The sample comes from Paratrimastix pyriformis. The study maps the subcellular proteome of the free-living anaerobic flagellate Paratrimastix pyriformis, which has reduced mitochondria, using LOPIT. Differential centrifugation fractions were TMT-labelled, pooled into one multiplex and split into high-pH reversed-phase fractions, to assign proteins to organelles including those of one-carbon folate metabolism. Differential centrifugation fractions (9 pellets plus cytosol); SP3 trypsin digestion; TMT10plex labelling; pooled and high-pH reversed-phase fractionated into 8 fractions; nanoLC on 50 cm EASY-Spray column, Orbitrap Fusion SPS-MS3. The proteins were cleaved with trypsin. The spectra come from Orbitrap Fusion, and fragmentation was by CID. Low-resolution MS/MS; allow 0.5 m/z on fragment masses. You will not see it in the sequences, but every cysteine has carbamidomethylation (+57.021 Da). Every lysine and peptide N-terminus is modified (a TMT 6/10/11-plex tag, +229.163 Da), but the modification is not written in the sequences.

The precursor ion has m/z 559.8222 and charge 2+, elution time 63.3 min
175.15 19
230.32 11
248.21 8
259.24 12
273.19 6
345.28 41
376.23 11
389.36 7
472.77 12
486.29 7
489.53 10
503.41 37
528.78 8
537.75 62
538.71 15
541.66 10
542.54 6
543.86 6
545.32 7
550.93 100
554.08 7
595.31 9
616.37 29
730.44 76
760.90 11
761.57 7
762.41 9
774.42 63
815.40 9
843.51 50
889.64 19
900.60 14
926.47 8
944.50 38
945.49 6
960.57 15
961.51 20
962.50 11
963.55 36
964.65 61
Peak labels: 175.15 [y1 +R], 389.36 [y3 +IT], 503.41 [y4 +N], 774.42 [y7 +GTL], 345.28 [b1 +D], 730.44 [b5], 843.51 [b6 +I], 944.50 [b7 +T], 259.24 [y2-NH3], 926.47 [b7-H2O], 616.37 [y5 or b4], 550.93 [parent-H2O++], 945.49 [b7 M+1]
Possible sequences:
- DGTLNITR 0.99
PTMs: only the fixed ones
Formula: C44[13C]4H84N13[15N]O16
Monoisotopic mass: 1117.6294 Da
Mass error: +0.4 ppm
Intensity explained: 54%
Backbone bonds with an ion: 5 of 7
Protein match: RING-type domain-containing protein (PAPYR_2627, A0ABQ8UUW8)